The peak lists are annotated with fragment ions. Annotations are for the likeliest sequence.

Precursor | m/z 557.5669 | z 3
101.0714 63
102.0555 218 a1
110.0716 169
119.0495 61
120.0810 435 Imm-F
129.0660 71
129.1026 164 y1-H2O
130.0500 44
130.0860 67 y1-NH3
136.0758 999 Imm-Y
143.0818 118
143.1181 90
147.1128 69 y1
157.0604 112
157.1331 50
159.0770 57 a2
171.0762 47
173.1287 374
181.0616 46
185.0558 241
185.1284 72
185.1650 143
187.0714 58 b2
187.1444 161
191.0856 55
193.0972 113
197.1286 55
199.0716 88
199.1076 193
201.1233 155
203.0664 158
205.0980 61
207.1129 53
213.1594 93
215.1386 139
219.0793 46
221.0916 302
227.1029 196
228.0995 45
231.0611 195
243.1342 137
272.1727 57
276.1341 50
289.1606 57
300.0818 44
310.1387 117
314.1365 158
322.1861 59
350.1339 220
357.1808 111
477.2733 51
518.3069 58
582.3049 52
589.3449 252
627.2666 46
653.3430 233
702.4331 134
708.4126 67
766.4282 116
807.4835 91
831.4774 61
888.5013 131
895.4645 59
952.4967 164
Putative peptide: EGGEFEESSFFYDK (0.60)
Measured neutral mass: 1669.679 Da

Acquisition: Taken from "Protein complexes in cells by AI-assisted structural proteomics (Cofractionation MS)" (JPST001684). Sample species: Bacillus subtilis subsp. subtilis str. 168. Sample details: strain: 168. The protein sample was treated with trypsin for digestion. These spectra were measured on Q Exactive.